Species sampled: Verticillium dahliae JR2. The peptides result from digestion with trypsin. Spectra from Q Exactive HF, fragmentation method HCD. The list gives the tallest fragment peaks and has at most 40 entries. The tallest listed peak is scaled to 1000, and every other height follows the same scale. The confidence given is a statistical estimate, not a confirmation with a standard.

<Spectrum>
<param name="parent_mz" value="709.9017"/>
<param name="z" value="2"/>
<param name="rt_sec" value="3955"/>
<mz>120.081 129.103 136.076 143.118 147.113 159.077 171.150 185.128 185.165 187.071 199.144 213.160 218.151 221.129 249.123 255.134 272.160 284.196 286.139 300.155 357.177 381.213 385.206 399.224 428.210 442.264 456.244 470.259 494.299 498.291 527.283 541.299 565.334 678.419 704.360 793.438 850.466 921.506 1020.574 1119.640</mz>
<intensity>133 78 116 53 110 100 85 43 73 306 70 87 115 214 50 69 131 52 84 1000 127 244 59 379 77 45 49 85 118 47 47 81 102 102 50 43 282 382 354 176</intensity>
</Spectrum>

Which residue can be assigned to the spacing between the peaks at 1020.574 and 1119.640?
The match is valine (V): gap 99.066, residue mass 99.068.

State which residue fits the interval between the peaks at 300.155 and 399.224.
The separation is 99.069, consistent with valine (V) at residue mass 99.068.

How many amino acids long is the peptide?
The peptide is 14 residues long.

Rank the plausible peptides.
#1 DAIVVAGDIALYAK [99%]

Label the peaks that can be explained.
147.11 [y1] | 218.15 [y2] | 381.21 [y3] | 494.30 [y4] | 565.33 [y5] | 678.42 [y6] | 793.44 [y7] | 850.47 [y8] | 921.51 [y9] | 1020.57 [y10] | 1119.64 [y11] | 187.07 [b2] | 300.16 [b3] | 399.22 [b4] | 498.29 [b5] | 129.10 [y1-H2O] | 159.08 [a2] | 272.16 [a3] | 171.15 [VV-CO internal] | 185.13 [AI internal] | 185.17 [IV-CO internal] | 199.14 [VV internal] | 213.16 [IV internal] | 284.20 [AIV internal] | 286.14 [GDI internal] | 357.18 [AGDI internal] | 136.08 [imm. Y]

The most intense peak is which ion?
m/z 300.155 is identified as b3, representing the first 3 residues (DAI), charge 1+.

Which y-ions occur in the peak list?
y1, y2, y3, y4, y5, y6, y7, y8, y9, y10 and y11.

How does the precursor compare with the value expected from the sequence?
Theory gives m/z 709.8981; the error is then +5.0 ppm.